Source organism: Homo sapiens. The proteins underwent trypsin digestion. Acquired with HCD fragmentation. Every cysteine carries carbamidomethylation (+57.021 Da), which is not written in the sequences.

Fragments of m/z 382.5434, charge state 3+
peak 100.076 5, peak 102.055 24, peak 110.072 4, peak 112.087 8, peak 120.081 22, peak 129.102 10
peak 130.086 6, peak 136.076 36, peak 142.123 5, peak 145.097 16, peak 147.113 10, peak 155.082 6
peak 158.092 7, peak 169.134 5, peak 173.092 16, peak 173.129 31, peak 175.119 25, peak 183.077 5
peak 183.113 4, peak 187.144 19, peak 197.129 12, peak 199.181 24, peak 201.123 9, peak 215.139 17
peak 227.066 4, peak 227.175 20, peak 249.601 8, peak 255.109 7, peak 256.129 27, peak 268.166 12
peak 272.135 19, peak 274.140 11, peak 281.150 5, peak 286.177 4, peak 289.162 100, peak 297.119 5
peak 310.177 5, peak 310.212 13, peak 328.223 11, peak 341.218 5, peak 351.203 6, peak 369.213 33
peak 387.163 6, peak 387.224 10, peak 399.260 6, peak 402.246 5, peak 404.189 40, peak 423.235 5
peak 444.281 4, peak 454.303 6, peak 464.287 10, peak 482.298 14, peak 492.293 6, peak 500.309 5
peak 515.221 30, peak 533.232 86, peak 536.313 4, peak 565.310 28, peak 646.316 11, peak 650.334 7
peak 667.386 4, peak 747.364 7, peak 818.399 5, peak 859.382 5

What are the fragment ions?
imm E	102.055
imm R-NH3	112.087
int(TA-CO)	145.097
int(TA-H2O)	155.082
y1-NH3	158.092
int(TA)	173.092
y1	175.119
int(LT-CO)	187.144
int(LT-H2O)	197.129
a2	199.181
int(LT)	215.139
b2	227.175
int(TAT-H2O)	256.129
int(LTA-H2O)	268.166
y2-NH3	272.135
int(TAT)	274.140
int(LTA)	286.177
y2	289.162
b3-H2O	310.212
b3	328.223
y3-NH3	387.163
int(LTAT)	387.224
b4	399.260
y3	404.189
b5-H2O	482.298
b5	500.309
y4-H2O	515.221
y4	533.232
y5	646.316
y6	747.364
y7	818.399

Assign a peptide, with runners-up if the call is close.
ILTATIEN[Deamidated]NR (0.99)

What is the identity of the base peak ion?
The peak at m/z 289.162 is the ion y2, which here means the last 2 residues (NR), charge 1+.